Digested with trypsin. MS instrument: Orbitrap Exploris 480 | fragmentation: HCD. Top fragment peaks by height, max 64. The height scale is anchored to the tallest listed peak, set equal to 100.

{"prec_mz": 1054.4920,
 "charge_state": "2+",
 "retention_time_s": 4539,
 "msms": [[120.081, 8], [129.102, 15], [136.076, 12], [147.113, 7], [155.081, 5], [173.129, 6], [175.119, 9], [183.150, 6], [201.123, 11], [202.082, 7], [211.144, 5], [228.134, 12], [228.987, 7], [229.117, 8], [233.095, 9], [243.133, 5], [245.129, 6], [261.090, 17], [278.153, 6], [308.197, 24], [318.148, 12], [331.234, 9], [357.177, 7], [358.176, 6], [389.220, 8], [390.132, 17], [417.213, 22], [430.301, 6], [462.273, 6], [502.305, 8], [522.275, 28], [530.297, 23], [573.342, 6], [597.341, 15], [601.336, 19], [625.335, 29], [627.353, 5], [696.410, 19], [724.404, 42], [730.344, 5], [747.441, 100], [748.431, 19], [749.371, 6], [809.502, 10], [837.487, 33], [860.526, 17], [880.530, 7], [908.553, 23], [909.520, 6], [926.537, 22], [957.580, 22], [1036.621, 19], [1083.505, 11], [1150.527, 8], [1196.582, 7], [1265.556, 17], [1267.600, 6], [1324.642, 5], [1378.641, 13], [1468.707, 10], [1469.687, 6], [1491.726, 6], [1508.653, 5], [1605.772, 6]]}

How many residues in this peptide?
17 residues.

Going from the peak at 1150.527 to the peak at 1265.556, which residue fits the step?
For a gap of 115.029, the match is aspartate (D), with residue mass 115.027.

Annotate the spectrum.
147.11 (y1 +K) | 278.15 (y2 +M) | 522.28 (y4 +PF) | 1150.53 (y9) | 1265.56 (y10 +D) | 1378.64 (y11 +L) | 1491.73 (y12 +L) | 1605.77 (y13 +N) | 261.09 (b2 +ME) | 390.13 (b3 +E) | 730.34 (b6 +LNL) | 129.10 (y1-H2O) | 233.10 (a2) | 120.08 (imm F)

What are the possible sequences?
MEELNLLDLEC(cam)PEPFMK, 99%

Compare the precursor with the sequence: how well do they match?
The m/z should be 1054.4911 in theory, so the error is +0.9 ppm.